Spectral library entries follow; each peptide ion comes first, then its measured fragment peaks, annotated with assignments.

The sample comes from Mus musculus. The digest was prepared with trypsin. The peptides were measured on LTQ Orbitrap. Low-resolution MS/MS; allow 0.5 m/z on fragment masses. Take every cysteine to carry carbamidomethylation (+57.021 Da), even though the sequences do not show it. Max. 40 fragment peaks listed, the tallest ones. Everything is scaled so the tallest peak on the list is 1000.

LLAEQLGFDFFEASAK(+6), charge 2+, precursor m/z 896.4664
```
380.19 | 57
475.33 | 482
493.29 | 121 "y5-H2O"
555.30 | 59 "b5"
573.37 | 59
588.39 | 146
650.06 | 372
668.36 | 180 "b6"
686.37 | 71
689.37 | 490
690.49 | 110
706.61 | 375
725.31 | 63 "b7"
802.41 | 217
803.51 | 79
805.69 | 81
872.42 | 166 "b8"
873.68 | 63
878.46 | 118
886.82 | 65
887.55 | 58 "prec-H2O^2"
920.59 | 182 "y8"
989.42 | 110
1067.57 | 196 "y9"
1086.47 | 145
1102.41 | 240
1103.50 | 149
1123.57 | 101
1124.52 | 847 "y10"
1190.57 | 82
1237.58 | 293 "y11"
1280.53 | 67
1281.56 | 102 "b11"
1298.66 | 1000
1299.66 | 442
1316.64 | 240
1317.56 | 149
1365.70 | 84 "y12"
1411.74 | 56
1481.57 | 69 "b13"
```
Probability correct: 99%

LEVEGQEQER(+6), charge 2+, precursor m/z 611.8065
```
215.32 | 98
243.18 | 403 "b2"
278.29 | 942
309.06 | 73
342.17 | 129 "b3"
438.04 | 252 "y3"
439.77 | 110
471.14 | 249 "b4"
481.98 | 104
490.52 | 593 "y8^2"
510.34 | 72 "b5-H2O"
537.39 | 76
566.70 | 152
567.43 | 273 "y4"
575.48 | 89
579.53 | 70
584.23 | 124
592.20 | 249
593.36 | 709
601.15 | 299
602.07 | 276
602.88 | 323 "prec-H2O^2"
660.34 | 143
694.37 | 119
695.33 | 75
716.16 | 91
722.13 | 119
735.32 | 82 "y6-NH3"
751.10 | 167
752.32 | 1000 "y6"
775.36 | 71
878.28 | 158
880.59 | 91
881.40 | 691 "y7"
926.22 | 139
944.22 | 767
945.43 | 108
979.64 | 98
980.32 | 725 "y8"
993.42 | 309
```
Probability correct: 99%

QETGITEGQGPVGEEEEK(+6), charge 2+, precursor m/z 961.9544
```
381.15 | 70
393.31 | 73 "y3-H2O"
511.52 | 82
512.19 | 102 "b5-NH3"
540.20 | 112 "y4"
593.30 | 78
595.15 | 102
613.17 | 79 "b6-NH3"
618.23 | 139
724.08 | 167
726.27 | 573 "y6"
741.13 | 151 "b7-H2O"
749.25 | 83
833.30 | 252 "y16^2"
918.38 | 103
919.30 | 257
922.28 | 304 "y8"
926.32 | 165 "b9-H2O"
927.21 | 73
935.11 | 81
943.51 | 1000
944.42 | 908
945.48 | 231
952.78 | 659 "prec-H2O^2"
979.37 | 366 "y9"
984.36 | 112 "b10-NH3"
1090.46 | 95 "y10-NH3"
1163.81 | 233
1164.42 | 609 "y11"
1179.53 | 91 "b12-H2O"
1180.38 | 71
1197.41 | 110 "b12"
1293.40 | 269 "y12"
1394.41 | 778 "y13"
1494.44 | 83 "b15-H2O"
1564.56 | 89 "y15"
1623.35 | 72 "b16-H2O"
1665.74 | 70 "y16"
1752.53 | 78 "b17-H2O"
1770.51 | 76 "b17"
```
Probability correct: 99%

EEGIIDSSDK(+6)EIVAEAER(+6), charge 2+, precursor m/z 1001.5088
```
381.24 | 138 "y3"
383.00 | 103
411.06 | 132 "b4-H2O"
524.05 | 101 "b5-H2O"
581.20 | 285 "y5"
639.38 | 70 "b6-H2O"
673.39 | 738 "y12^2"
680.20 | 244 "y6"
681.17 | 83 "y6 13C"
730.77 | 185 "y13^2"
787.48 | 373 "y14^2"
793.36 | 239 "y7"
794.31 | 69 "y7 13C"
843.36 | 115
844.51 | 70
872.30 | 433 "y16^2"
872.96 | 264
884.45 | 167
922.34 | 271 "y8"
923.40 | 79 "y8 13C"
937.07 | 191 "y17^2"
958.20 | 103
969.36 | 74
983.31 | 447
984.06 | 637
992.53 | 1000 "prec-H2O^2"
1056.43 | 417 "y9"
1057.54 | 176 "y9 13C"
1070.28 | 115
1141.23 | 139
1191.41 | 71 "b11-H2O"
1192.35 | 70
1254.34 | 73
1258.66 | 130 "y11"
1345.40 | 553 "y12"
1346.53 | 312 "y12 13C"
1460.53 | 327 "y13"
1461.63 | 225 "y13 13C"
1573.58 | 151 "y14"
1574.66 | 111 "y14 13C"
```
Probability correct: 99%